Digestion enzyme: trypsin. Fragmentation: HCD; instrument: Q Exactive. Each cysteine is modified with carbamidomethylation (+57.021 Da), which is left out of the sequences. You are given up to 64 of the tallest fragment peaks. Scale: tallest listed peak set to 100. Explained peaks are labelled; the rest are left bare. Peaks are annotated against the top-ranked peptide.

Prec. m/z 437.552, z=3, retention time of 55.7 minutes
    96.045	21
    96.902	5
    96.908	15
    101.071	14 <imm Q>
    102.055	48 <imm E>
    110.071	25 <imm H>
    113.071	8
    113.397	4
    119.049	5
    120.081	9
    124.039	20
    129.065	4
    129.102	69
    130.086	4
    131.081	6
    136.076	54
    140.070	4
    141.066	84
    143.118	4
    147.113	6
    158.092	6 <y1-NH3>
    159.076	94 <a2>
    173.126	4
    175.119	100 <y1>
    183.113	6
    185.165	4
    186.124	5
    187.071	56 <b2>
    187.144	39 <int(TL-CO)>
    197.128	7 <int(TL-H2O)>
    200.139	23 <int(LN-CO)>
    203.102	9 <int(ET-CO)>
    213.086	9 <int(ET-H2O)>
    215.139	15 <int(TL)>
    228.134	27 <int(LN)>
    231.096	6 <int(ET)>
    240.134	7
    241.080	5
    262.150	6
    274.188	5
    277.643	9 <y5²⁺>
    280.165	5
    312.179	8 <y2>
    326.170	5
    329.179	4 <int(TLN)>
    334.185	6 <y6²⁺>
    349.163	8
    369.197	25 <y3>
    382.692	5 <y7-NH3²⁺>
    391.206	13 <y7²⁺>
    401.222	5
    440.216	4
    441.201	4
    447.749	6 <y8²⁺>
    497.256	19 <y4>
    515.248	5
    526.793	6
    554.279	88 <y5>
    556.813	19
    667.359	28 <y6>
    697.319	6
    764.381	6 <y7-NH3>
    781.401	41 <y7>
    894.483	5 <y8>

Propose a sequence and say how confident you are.
GEETLNLGQGHR, 0.99